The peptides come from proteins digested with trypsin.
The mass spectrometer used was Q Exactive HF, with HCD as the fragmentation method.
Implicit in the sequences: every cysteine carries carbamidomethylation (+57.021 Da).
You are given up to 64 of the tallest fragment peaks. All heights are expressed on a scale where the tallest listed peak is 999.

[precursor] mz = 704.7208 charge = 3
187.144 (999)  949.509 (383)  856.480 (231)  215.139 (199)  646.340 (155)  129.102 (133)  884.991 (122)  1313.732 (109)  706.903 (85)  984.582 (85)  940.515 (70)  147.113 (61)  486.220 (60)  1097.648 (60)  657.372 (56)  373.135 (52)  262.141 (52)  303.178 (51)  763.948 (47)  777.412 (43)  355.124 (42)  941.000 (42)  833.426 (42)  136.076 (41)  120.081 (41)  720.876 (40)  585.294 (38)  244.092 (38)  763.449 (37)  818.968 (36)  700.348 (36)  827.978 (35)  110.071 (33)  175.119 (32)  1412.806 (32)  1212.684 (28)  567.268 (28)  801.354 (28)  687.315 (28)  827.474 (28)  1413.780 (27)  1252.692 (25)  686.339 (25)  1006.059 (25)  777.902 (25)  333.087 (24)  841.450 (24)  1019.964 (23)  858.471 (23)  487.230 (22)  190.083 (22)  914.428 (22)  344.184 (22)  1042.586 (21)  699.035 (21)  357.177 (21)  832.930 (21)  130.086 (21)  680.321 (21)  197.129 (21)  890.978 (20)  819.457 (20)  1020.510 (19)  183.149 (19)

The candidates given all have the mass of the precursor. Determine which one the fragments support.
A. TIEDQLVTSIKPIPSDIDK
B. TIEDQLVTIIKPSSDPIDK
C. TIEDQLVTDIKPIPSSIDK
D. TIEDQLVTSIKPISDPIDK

Choice C, TIEDQLVTDIKPIPSSIDK. Ion types: b and y; matched: 15 for A, 15 for B, 19 for C and 15 for D.

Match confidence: confident, 99%
Ion assignments: y(1)-H2O 129.102 | y(1)-NH3 130.086 | y(1) 147.113 | a(2) 187.144 | b(2)-H2O 197.129 | b(2) 215.139 | int(DQ) 244.092 | y(2) 262.141 | b(3) 344.184 | int(EDQ-H2O) 355.124 | int(DQL) 357.177 | int(EDQ) 373.135 | int(IEDQ) 486.220 | y(6) 646.340 | y(12)(2+) 657.372 | precursor-NH3(3+) 699.035 | b(6) 700.348 | y(13)(2+) 706.903 | y(14)(2+) 763.449 | y(14)(2+) 13C 763.948 | y(15)-NH3(2+) 818.968 | y(15)(2+) 827.474 | y(15)(2+) 13C 827.978 | y(8) 856.480 | y(16)(2+) 884.991 | y(17)-H2O(2+) 940.515 | y(17)-NH3(2+) 941.000 | y(17)(2+) 949.509 | y(9) 984.582 | y(18)(2+) 1006.059 | y(10) 1097.648 | y(11) 1212.684 | y(12) 1313.732 | y(13) 1412.806